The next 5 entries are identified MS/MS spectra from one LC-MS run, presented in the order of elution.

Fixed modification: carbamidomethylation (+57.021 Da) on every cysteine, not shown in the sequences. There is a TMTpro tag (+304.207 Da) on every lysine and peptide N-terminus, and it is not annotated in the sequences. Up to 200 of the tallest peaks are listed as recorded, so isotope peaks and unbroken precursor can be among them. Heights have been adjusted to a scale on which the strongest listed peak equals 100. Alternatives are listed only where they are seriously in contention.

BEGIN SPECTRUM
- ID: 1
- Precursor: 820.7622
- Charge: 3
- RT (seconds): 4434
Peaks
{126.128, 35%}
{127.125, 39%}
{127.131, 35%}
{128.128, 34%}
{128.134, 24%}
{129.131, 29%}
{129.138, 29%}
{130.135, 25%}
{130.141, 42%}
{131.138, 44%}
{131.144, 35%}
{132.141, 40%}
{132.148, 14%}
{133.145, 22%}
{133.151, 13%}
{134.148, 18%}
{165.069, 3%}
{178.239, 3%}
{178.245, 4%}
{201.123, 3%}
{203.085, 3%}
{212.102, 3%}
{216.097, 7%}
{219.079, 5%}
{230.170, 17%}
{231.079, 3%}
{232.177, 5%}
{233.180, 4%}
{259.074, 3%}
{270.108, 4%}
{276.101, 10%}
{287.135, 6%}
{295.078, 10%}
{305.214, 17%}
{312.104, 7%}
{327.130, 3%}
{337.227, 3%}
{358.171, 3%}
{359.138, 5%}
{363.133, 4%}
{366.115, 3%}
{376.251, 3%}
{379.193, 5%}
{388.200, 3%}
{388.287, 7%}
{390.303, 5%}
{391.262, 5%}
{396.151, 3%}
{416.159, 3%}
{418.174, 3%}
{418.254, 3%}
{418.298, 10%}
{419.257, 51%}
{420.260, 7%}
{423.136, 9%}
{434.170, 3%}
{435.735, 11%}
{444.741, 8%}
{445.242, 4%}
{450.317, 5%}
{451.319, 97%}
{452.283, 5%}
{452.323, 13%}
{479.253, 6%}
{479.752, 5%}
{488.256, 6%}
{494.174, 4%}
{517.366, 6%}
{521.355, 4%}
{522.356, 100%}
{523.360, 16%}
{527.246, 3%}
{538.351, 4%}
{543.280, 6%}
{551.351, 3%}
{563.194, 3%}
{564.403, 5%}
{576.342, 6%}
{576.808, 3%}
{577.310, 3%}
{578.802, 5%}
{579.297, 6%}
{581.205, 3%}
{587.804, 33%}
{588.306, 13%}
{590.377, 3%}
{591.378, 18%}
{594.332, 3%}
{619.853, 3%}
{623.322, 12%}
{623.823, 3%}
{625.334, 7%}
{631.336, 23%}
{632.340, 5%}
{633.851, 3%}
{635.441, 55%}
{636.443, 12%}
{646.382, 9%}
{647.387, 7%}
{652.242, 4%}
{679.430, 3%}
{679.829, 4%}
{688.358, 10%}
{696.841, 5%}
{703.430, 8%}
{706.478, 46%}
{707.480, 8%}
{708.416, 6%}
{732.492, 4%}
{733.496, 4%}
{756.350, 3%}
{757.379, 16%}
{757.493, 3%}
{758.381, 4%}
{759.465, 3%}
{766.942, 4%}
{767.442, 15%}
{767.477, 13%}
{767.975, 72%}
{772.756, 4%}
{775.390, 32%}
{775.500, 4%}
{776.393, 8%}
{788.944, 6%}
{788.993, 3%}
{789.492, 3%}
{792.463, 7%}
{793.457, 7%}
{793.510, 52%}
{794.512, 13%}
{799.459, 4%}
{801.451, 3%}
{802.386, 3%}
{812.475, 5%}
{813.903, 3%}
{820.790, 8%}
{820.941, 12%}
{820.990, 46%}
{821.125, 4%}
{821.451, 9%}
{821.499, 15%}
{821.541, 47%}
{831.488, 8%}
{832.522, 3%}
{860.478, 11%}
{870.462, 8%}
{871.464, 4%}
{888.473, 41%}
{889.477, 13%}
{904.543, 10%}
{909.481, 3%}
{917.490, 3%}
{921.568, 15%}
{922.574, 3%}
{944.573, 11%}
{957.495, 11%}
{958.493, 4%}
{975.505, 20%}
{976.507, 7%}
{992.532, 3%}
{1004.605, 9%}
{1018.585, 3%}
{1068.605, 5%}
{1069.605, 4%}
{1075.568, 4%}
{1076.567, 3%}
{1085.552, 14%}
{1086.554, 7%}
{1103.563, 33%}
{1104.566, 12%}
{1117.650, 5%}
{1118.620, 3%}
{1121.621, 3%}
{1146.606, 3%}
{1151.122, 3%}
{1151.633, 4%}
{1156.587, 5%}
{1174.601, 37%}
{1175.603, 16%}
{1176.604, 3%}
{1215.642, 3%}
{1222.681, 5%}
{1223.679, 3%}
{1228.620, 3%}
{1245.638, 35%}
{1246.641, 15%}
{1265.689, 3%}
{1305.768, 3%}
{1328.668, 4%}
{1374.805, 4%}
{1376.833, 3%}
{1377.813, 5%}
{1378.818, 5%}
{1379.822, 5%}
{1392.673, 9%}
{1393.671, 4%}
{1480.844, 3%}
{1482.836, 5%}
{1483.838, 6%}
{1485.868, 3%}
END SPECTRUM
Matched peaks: y1 +K at 451.319; y2 +A at 522.356; y3 +L at 635.441; y4 +A at 706.478; y5 +S at 793.510; y6 +Q at 921.568; y7 +M[+15.9949] at 1068.605; y8 +M[+15.9949] at 1215.642; b1 +N at 419.257; b3 +PD at 631.336; b4 +G at 688.358; b5 +S at 775.390; b6 +L at 888.473; b7 +S at 975.505; b8 +Q at 1103.563; b9 +A at 1174.601; b10 +A at 1245.638; b11 +M[+15.9949] at 1392.673; y5-H2O at 775.500; y6-NH3 at 904.543; y6-H2O++ at 452.283; y7-CH4SO at 1004.605; y8-CH4SO at 1151.633; y9-CH4SO at 1222.681; b5-H2O at 757.379; b6-H2O at 870.462; b7-H2O at 957.495; b8-H2O at 1085.552; b9-H2O at 1156.587; b10-NH3 at 1228.620; b11-CH4SO at 1328.668; a1 at 391.262; a6 at 860.478; a8 at 1075.568; a9 at 1146.606; int. SL at 201.123; int. SQ at 216.097; int. AM[+15.9949] at 219.079; int. PDG at 270.108; int. M[+15.9949]Q at 276.101; int. SQA at 287.135; int. M[+15.9949]M[+15.9949] at 295.078; int. SQAA at 358.171; int. M[+15.9949]QS at 363.133; int. AM[+15.9949]M[+15.9949] at 366.115; int. QAAM[+15.9949] at 418.174; int. M[+15.9949]M[+15.9949]Q at 423.136; int. M[+15.9949]QSA at 434.170; int. AM[+15.9949]M[+15.9949]Q at 494.174; whole tag at 305.214; reporter at 126.128; reporter at 127.125; reporter at 127.131; reporter at 128.128; reporter at 128.134; reporter at 129.131; reporter at 129.138; reporter at 130.135; reporter at 130.141; reporter at 131.138; reporter at 131.144; reporter at 132.141; reporter at 132.148; reporter at 133.145; reporter at 133.151; reporter at 134.148; b1 iso1 at 420.260; y1 iso1 at 452.323; y2 iso1 at 523.360; b3 iso1 at 632.340; y3 iso1 at 636.443; y4 iso1 at 707.480; b5-H2O iso1 at 758.381; b5 iso1 at 776.393; y5 iso1 at 794.512; b6-H2O iso1 at 871.464; b6 iso1 at 889.477; y6 iso1 at 922.574; b7-H2O iso1 at 958.493; b7 iso1 at 976.507; y7 iso1 at 1069.605; a8 iso1 at 1076.567; b8-H2O iso1 at 1086.554; b8 iso1 at 1104.566; b9 iso1 at 1175.603; b9 iso2 at 1176.604; y9-CH4SO iso1 at 1223.679; b10 iso1 at 1246.641; b11 iso1 at 1393.671
Sequence: NPDGSLSQAAM[+15.9949]M[+15.9949]QSALAK (prob. 99%)
Precursor mass error: +0.1 ppm | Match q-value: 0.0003

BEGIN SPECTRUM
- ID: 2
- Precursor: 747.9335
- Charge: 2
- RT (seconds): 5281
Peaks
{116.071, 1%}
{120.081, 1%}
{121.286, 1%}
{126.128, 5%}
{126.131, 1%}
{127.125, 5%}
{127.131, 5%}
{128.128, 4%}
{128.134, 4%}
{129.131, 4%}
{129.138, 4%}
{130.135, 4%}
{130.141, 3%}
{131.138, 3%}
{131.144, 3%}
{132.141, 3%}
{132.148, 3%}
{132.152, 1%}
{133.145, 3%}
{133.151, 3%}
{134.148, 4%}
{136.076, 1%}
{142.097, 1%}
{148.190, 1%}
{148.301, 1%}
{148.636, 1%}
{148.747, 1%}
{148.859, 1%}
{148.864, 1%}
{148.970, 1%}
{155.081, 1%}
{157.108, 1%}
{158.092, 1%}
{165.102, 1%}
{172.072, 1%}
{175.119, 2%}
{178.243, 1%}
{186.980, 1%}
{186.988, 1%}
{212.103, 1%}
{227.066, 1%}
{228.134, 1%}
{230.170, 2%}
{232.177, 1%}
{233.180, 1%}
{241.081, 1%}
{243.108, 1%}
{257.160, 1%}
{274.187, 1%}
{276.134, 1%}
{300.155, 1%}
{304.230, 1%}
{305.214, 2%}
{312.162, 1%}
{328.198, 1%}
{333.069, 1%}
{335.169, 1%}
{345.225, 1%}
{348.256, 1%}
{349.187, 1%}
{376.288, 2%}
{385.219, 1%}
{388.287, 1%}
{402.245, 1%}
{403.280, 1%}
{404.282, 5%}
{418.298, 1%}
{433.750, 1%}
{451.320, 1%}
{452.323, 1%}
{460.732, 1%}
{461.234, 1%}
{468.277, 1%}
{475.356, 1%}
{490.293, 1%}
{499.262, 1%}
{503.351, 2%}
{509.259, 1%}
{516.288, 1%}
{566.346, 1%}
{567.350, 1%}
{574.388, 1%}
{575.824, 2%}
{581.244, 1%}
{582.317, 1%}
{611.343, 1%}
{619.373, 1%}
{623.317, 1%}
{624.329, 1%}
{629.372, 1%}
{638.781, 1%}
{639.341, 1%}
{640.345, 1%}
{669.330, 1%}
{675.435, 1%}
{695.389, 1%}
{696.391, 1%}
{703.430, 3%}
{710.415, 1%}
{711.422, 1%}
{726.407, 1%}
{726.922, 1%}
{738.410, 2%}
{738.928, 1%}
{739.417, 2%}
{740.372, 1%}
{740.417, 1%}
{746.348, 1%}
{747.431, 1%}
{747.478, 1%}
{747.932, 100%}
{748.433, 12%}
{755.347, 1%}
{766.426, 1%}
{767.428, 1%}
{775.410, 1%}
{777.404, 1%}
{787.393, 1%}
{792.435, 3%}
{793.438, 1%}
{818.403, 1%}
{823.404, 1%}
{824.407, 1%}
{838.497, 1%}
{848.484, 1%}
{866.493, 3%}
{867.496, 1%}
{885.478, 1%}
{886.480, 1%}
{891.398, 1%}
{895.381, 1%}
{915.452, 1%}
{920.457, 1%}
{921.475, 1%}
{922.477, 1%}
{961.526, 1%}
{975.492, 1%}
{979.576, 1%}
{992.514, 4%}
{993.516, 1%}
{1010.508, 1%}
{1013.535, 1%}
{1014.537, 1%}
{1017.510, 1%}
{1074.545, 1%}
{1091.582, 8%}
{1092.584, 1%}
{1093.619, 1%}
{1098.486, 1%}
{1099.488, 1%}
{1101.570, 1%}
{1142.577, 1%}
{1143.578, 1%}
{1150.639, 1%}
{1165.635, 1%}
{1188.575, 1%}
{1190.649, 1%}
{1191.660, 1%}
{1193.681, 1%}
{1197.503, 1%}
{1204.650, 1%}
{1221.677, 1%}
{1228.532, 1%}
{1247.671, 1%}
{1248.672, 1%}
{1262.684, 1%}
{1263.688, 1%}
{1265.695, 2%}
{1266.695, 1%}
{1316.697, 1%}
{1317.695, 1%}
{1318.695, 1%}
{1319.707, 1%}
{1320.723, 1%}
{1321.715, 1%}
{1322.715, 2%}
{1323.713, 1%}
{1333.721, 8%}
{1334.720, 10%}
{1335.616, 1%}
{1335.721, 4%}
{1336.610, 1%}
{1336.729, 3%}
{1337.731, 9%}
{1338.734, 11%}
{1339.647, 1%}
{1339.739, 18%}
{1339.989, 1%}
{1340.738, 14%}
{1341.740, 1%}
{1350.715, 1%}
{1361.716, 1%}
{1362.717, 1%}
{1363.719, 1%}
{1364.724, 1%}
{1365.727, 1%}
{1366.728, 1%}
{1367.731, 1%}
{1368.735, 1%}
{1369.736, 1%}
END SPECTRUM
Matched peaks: y1 +R at 175.119; y2 +V at 274.187; y3 +A at 345.225; y4 +G at 402.245; y5 +N at 516.288; y6 +L at 629.372; y7 +Y at 792.435; y8 +E at 921.475; y9 +A at 992.514; y10 +V at 1091.582; b1 +V at 404.282; b2 +V at 503.351; b3 +A at 574.388; b4 +E at 703.430; b5 +Y at 866.493; b6 +L at 979.576; b7 +N at 1093.619; b8 +G at 1150.639; b9 +A at 1221.677; y1-H2O at 157.108; y1-NH3 at 158.092; y2-NH3 at 257.160; y3-NH3 at 328.198; y4-NH3 at 385.219; y5-NH3 at 499.262; y7-NH3 at 775.410; y9-NH3 at 975.492; b5-H2O at 848.484; b9-NH3 at 1204.650; a1 at 376.288; a2 at 475.356; a4 at 675.435; a5 at 838.497; a9 at 1193.681; precursor-H2O++ at 738.928; precursor-NH3++ at 739.417; precursor++ at 747.932; int. GAV at 228.134; int. NGA at 243.108; int. VAE at 300.155; Y immonium at 136.076; whole tag at 305.214; reporter at 126.128; reporter at 126.131; reporter at 127.125; reporter at 127.131; reporter at 128.128; reporter at 128.134; reporter at 129.131; reporter at 129.138; reporter at 130.135; reporter at 130.141; reporter at 131.138; reporter at 131.144; reporter at 132.141; reporter at 132.148; reporter at 132.152; reporter at 133.145; reporter at 133.151; reporter at 134.148; precursor++ iso1 at 748.433; y7 iso1 at 793.438; b5 iso1 at 867.496; y8 iso1 at 922.477; y9 iso1 at 993.516; y10 iso1 at 1092.584
Sequence: VVAEYLNGAVR (prob. 99%)
Precursor mass error: -0.1 ppm | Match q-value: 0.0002

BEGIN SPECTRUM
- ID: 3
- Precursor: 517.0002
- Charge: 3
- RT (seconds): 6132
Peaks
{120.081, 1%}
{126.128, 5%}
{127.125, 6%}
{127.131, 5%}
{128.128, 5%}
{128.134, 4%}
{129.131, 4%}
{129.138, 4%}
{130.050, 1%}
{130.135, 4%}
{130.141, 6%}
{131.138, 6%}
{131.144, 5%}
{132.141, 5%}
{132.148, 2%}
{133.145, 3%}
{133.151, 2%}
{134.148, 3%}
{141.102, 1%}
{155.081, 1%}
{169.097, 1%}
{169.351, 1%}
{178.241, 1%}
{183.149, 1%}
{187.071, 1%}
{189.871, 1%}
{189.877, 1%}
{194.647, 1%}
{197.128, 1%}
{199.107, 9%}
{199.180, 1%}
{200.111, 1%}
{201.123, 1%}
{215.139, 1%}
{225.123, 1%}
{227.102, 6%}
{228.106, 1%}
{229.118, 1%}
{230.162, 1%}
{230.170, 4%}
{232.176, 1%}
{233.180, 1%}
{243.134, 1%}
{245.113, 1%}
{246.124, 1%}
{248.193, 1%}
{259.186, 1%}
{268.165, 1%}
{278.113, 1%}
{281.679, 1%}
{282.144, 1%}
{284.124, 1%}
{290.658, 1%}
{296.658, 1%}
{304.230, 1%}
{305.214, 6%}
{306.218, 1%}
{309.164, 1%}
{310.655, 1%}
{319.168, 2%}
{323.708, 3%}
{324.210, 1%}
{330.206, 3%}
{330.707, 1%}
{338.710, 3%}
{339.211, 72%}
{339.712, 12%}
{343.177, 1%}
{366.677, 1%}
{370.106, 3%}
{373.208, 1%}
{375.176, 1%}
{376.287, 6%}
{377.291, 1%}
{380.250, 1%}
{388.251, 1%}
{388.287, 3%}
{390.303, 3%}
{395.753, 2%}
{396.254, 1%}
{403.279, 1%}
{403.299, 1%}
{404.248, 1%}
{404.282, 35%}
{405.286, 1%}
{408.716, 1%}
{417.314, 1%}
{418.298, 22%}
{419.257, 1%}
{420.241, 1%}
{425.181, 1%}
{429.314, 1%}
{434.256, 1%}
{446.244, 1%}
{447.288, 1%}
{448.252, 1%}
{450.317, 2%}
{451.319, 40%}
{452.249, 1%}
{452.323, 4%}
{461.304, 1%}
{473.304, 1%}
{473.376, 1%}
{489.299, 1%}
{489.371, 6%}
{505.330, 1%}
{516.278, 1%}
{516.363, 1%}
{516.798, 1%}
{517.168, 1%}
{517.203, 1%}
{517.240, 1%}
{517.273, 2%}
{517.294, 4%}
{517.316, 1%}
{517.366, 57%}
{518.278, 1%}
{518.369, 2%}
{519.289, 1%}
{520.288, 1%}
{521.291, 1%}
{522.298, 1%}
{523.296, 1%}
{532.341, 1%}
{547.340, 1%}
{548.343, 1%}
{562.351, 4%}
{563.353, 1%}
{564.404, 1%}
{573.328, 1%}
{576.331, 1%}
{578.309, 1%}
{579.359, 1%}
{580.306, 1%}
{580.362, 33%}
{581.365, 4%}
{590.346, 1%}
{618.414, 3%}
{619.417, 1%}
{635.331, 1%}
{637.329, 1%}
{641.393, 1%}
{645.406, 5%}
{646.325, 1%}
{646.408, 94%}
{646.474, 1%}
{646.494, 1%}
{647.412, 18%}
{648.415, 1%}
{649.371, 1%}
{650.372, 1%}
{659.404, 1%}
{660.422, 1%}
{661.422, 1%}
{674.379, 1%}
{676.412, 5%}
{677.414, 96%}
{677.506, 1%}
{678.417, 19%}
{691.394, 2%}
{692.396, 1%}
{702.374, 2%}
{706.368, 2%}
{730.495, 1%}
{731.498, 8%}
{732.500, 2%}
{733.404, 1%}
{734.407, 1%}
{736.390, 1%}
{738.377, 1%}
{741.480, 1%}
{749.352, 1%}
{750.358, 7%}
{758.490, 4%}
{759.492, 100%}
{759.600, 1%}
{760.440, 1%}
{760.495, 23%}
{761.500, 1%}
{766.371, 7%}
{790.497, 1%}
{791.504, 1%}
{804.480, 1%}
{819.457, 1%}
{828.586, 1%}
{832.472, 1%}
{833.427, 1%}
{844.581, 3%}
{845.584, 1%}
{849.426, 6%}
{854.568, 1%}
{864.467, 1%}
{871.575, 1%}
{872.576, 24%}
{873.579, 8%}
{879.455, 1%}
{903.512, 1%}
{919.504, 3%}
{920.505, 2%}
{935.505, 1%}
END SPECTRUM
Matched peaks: y1 +K at 451.319; y2 +E at 580.362; y3 +P at 677.414; y3++ at 339.211; y4 +L at 790.497; y4++ at 395.753; b1 +V at 404.282; b3 +IE at 646.408; b4 +L at 759.492; b5 +L at 872.576; y2-H2O at 562.351; y2-H2O++ at 281.679; y3-H2O at 659.404; y3-H2O++ at 330.206; b4-H2O at 741.480; b5-H2O at 854.568; a1 at 376.287; a2 at 489.371; a3 at 618.414; a4 at 731.498; a5 at 844.581; int. PE-CO at 199.107; int. IE-CO at 215.139; int. IE-H2O at 225.123; int. PE at 227.102; int. IE at 243.134; whole tag at 305.214; reporter at 126.128; reporter at 127.125; reporter at 127.131; reporter at 128.128; reporter at 128.134; reporter at 129.131; reporter at 129.138; reporter at 130.135; reporter at 130.141; reporter at 131.138; reporter at 131.144; reporter at 132.141; reporter at 132.148; reporter at 133.145; reporter at 133.151; reporter at 134.148; int. PE-CO iso1 at 200.111; int. PE iso1 at 228.106; whole tag iso1 at 306.218; y3-H2O++ iso1 at 330.707; y3++ iso1 at 339.712; a1 iso1 at 377.291; y4++ iso1 at 396.254; b1 iso1 at 405.286; y1 iso1 at 452.323; y2-H2O iso1 at 563.353; y2 iso1 at 581.365; a3 iso1 at 619.417; b3 iso1 at 647.412; b3 iso2 at 648.415; y3 iso1 at 678.417; a4 iso1 at 732.500; b4 iso1 at 760.495; b4 iso2 at 761.500; y4 iso1 at 791.504; a5 iso1 at 845.584; b5 iso1 at 873.579
Sequence: VIELLPEK (prob. 98%)
Precursor mass error: +0.3 ppm | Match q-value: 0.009

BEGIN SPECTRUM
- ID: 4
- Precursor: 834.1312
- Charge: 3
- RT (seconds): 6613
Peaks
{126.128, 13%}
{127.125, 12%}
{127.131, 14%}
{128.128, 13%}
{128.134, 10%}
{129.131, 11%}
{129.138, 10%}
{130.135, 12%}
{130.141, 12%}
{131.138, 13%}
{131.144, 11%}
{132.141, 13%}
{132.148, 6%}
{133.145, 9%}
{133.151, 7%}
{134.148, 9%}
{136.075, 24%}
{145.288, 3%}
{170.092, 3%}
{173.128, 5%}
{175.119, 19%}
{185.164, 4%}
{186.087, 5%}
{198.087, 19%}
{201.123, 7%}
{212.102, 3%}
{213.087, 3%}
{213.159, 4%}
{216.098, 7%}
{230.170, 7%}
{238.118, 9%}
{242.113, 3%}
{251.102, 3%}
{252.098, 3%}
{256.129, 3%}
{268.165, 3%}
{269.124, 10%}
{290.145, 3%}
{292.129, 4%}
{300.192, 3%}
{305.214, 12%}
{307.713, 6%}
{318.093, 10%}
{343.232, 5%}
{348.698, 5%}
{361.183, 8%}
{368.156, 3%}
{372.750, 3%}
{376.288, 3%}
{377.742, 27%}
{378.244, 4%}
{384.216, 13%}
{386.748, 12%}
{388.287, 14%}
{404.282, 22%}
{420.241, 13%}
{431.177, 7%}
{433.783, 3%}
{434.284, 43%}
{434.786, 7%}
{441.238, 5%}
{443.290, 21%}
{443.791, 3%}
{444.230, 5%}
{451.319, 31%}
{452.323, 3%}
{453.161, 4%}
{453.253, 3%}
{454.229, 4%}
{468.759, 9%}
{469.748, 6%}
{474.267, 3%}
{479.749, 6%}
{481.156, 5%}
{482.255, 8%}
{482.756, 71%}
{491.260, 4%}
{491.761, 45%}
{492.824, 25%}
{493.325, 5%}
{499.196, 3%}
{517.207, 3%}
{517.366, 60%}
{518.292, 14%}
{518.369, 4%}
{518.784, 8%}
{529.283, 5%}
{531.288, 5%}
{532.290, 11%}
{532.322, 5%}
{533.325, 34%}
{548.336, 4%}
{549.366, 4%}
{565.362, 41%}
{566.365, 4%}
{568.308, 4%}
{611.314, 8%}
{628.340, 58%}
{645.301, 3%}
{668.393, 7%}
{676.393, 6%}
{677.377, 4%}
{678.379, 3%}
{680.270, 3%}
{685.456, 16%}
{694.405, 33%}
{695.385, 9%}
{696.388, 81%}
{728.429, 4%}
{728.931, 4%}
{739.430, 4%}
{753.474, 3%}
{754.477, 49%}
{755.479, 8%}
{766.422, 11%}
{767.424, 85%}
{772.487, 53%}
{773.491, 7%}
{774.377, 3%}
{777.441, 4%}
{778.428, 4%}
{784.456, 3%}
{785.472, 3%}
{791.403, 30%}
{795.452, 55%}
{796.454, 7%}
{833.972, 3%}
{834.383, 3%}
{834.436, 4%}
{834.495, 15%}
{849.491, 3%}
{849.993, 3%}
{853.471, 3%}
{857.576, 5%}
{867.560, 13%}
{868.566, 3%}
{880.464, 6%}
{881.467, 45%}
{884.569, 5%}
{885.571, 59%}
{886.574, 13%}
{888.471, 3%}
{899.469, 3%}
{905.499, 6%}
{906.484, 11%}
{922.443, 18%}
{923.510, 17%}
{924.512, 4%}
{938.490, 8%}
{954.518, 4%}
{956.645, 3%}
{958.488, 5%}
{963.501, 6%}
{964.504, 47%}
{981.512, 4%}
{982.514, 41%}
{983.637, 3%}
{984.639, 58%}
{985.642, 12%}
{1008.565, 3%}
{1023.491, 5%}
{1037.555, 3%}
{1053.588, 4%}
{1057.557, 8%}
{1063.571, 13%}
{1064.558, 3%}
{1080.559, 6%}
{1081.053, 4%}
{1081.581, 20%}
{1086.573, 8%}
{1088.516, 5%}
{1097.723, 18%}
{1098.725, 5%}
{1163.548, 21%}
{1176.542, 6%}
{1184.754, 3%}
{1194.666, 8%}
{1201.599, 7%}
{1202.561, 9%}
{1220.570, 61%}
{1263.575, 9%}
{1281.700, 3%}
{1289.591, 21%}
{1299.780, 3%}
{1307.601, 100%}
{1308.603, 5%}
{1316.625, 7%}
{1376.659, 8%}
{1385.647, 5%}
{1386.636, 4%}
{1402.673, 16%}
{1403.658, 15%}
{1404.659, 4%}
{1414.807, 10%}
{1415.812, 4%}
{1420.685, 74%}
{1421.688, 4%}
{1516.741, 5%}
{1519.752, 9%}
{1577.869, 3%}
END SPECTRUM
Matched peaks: y1 +K at 451.319; y2 +N at 565.362; y3 +E at 694.405; y4 +T at 795.452; y5 +Q at 923.510; y6 +Y at 1086.573; y7 +D at 1201.599; y8 +D at 1316.625; y9 +S at 1403.658; y10 +I at 1516.741; b1 +V at 404.282; b2 +L at 517.366; b4 +PA at 685.456; b5 +S at 772.487; b6 +L at 885.571; b7 +V at 984.639; b8 +I at 1097.723; b9 +S at 1184.754; b10 +D at 1299.780; b11 +D at 1414.807; b12 +Y at 1577.869; y2-NH3 at 548.336; y3-H2O at 676.393; y3-NH3 at 677.377; y4-H2O at 777.441; y4-NH3 at 778.428; y5-H2O at 905.499; y5-NH3 at 906.484; y5-H2O++ at 453.253; y9-H2O at 1385.647; y13-H2O++ at 899.469; b5-H2O at 754.477; b6-H2O at 867.560; a1 at 376.288; a6 at 857.576; a7 at 956.645; int. PAS-H2O at 238.118; int. PAS at 256.129; int. SLV at 300.192; int. SDD at 318.093; int. ISDD at 431.177; int. SDDY at 481.156; Y immonium at 136.075; whole tag at 305.214; reporter at 126.128; reporter at 127.125; reporter at 127.131; reporter at 128.128; reporter at 128.134; reporter at 129.131; reporter at 129.138; reporter at 130.135; reporter at 130.141; reporter at 131.138; reporter at 131.144; reporter at 132.141; reporter at 132.148; reporter at 133.145; reporter at 133.151; reporter at 134.148; y1 iso1 at 452.323; b2 iso1 at 518.369; y2 iso1 at 566.365; y3-NH3 iso1 at 678.379; b5-H2O iso1 at 755.479; b5 iso1 at 773.491; y4 iso1 at 796.454; b6-H2O iso1 at 868.566; b6 iso1 at 886.574; y5 iso1 at 924.512; b7 iso1 at 985.642; b8 iso1 at 1098.725; y9 iso1 at 1404.659; b11 iso1 at 1415.812
Sequence: VLPASLVISDDYQTENK (prob. 99%)
Precursor mass error: +0.0 ppm | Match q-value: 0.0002

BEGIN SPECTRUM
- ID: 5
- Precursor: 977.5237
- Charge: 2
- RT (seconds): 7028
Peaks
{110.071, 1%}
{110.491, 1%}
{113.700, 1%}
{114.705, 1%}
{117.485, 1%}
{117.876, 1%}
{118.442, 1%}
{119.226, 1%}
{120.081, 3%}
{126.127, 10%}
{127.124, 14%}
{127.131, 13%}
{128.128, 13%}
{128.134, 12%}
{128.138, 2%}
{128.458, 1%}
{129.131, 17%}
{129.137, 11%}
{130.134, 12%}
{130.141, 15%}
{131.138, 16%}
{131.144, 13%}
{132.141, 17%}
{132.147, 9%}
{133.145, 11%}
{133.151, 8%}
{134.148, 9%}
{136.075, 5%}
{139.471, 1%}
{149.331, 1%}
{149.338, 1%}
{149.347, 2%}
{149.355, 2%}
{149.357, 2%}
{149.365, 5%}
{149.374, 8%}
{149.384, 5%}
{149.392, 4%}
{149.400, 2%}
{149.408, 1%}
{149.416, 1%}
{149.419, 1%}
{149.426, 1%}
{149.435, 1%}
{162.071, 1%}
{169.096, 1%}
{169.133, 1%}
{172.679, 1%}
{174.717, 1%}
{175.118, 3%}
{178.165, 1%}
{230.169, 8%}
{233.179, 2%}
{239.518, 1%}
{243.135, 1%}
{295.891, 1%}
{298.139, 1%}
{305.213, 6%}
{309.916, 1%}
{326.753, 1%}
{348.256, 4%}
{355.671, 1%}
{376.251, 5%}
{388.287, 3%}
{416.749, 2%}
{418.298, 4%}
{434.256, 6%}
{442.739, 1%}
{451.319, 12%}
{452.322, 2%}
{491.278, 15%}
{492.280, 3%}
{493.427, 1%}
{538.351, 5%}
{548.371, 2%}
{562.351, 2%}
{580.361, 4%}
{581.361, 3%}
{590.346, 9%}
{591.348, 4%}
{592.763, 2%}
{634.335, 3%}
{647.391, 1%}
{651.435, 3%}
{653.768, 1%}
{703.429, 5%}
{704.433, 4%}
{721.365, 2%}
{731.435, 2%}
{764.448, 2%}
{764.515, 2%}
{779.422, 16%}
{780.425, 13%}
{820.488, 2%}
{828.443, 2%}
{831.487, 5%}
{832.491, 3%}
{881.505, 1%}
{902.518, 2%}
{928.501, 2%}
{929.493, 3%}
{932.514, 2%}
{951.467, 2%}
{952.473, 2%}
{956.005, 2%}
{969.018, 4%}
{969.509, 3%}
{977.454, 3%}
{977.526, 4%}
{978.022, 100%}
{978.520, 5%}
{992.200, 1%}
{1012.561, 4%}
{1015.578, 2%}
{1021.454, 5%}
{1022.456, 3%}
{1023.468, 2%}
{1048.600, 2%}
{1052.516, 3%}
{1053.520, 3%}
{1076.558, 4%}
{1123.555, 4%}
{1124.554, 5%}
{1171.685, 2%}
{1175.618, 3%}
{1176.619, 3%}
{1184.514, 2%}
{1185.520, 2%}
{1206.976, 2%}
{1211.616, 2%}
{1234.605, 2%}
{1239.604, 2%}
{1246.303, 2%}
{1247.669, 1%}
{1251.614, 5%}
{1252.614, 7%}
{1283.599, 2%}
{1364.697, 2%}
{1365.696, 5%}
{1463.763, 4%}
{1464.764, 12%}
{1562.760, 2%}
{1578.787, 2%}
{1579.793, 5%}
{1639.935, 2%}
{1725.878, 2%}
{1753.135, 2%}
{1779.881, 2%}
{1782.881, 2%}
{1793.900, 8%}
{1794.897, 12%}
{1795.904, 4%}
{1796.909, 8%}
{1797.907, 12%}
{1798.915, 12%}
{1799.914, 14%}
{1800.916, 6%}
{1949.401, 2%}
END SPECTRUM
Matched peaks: y1 +R at 175.118; y6 at 779.422; y8 +GD at 951.467; y9 +T at 1052.516; y10 +A at 1123.555; y11 +Q at 1251.614; y12 +I at 1364.697; y13 +V at 1463.763; y14 +D at 1578.787; b1 +A at 376.251; b2 +D at 491.278; b3 +V at 590.346; b4 +I at 703.429; b5 +Q at 831.487; b6 +A at 902.518; b9 +TGD at 1175.618; a1 at 348.256; a3 at 562.351; precursor++ at 977.526; F immonium at 120.081; whole tag at 305.213; reporter at 126.127; reporter at 127.124; reporter at 127.131; reporter at 128.128; reporter at 128.134; reporter at 128.138; reporter at 129.131; reporter at 129.137; reporter at 130.134; reporter at 130.141; reporter at 131.138; reporter at 131.144; reporter at 132.141; reporter at 132.147; reporter at 133.145; reporter at 133.151; reporter at 134.148; b2 iso1 at 492.280; b3 iso1 at 591.348; b4 iso1 at 704.433; y6 iso1 at 780.425; b5 iso1 at 832.491; y8 iso1 at 952.473; y9 iso1 at 1053.520; y10 iso1 at 1124.554; b9 iso1 at 1176.619; y11 iso1 at 1252.614
Sequence: ADVIQATGDAICIFR (prob. 99%)
Precursor mass error: +0.7 ppm | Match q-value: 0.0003

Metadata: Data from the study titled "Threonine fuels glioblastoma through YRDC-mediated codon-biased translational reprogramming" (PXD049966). Taxonomy: Homo sapiens. Conditions of this sample: strain: GSC456; material: glioblastoma stem cells; health: glioblastoma; fraction: 04. The protease here was trypsin. The fragmentation method was HCD, and the measurements were made on Orbitrap Fusion Lumos.